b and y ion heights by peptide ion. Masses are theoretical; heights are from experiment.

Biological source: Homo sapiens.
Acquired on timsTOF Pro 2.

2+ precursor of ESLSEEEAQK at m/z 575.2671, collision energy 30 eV
217.082	16	b2
275.171	23	y2
330.166	12	b3
346.208	19	y3
417.198	4	b4
475.251	14	y4
546.241	4	b5
604.294	67	y5
675.283	9	b6
733.336	78	y6
804.326	7	b7
820.368	100	y7
933.452	29	y8
1020.484	5	y9

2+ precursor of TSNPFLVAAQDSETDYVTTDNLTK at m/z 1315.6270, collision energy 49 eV
303.130	57	b3
361.245	10	y3
400.183	40	b4
475.287	60	y4
547.251	70	b5
590.314	55	y5
660.335	76	b6
691.362	63	y6
759.404	76	b7
792.410	100	y7
830.441	50	b8
891.478	63	y8
901.478	47	b9
1029.536	51	b10
1054.542	30	y9
1144.563	35	b11
1270.616	33	y11
1360.638	22	b13
1399.659	20	y12
1486.691	9	y13
1576.713	25	b15
1601.718	35	y14

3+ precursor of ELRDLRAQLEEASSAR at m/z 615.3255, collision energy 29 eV
420.220	57	y4
491.257	35	y5
491.775	95	b8²⁺
514.262	9	b4
531.265	30	y10²⁺
609.315	100	y11²⁺
620.300	33	y6
665.857	60	y12²⁺
712.878	12	b12²⁺
723.371	67	y13²⁺
749.342	30	y7
857.963	60	y15²⁺
862.427	35	y8

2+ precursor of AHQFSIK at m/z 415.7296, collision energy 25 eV
260.197	74	y2
337.162	100	b3
347.229	55	y3
484.230	63	b4
494.297	91	y4
571.262	51	b5
622.356	52	y5
759.415	82	y6

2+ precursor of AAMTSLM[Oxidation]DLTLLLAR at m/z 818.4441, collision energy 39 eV
375.170	100	b4
472.324	96	y4
575.286	37	b6
686.456	91	y6
799.540	90	y7
914.567	83	y8
1277.648	57	b12
1390.732	53	b13